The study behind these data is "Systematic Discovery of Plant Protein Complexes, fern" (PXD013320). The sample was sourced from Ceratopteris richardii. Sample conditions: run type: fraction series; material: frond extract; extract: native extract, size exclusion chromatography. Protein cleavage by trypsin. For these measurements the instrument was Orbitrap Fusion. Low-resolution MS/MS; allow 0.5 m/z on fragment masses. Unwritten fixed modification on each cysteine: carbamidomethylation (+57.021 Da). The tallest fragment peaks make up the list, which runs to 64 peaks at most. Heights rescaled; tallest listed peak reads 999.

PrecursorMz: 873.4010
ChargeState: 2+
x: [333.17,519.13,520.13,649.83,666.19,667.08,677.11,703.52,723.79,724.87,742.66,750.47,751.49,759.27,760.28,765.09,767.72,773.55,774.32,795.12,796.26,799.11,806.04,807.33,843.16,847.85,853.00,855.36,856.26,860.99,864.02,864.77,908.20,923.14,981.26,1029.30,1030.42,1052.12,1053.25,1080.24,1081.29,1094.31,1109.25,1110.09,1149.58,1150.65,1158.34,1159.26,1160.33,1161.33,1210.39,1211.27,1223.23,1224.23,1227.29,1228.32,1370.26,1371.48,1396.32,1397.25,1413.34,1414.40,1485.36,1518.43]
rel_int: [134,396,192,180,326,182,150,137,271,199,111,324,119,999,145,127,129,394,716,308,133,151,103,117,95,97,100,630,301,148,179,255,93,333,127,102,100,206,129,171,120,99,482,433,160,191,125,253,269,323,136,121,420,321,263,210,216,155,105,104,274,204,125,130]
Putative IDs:
1. VEFFNGEQEFWASR (99%)
Calculated monoisotopic mass: 1744.7845 Da
Matched intensity: 47%
Cleavages seen: 10 of 13
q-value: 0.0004
Order not shown by the fragments: V1-E2, A12-R14
Interpreted peaks: y3 = 333.17; y4 = 519.13; y5 = 666.19; y5 M+1 = 667.08; b6-NH3 = 677.11; y12 2+ = 759.27; y6 = 795.12; y6 M+1 = 796.26; b7-NH3 = 806.04; p-H2O 2+ = 864.02; y7 = 923.14; y8 = 1052.12; y8 M+1 = 1053.25; b9 = 1080.24; b9 M+1 = 1081.29; y9 = 1109.25; b10-NH3 = 1210.39; b10-NH3 M+1 = 1211.27; y10 = 1223.23; y10 M+1 = 1224.23; b10 = 1227.29; b10 M+1 = 1228.32; y11 = 1370.26; b11-NH3 = 1396.32; b11-NH3 M+1 = 1397.25; b11 = 1413.34; b11 M+1 = 1414.40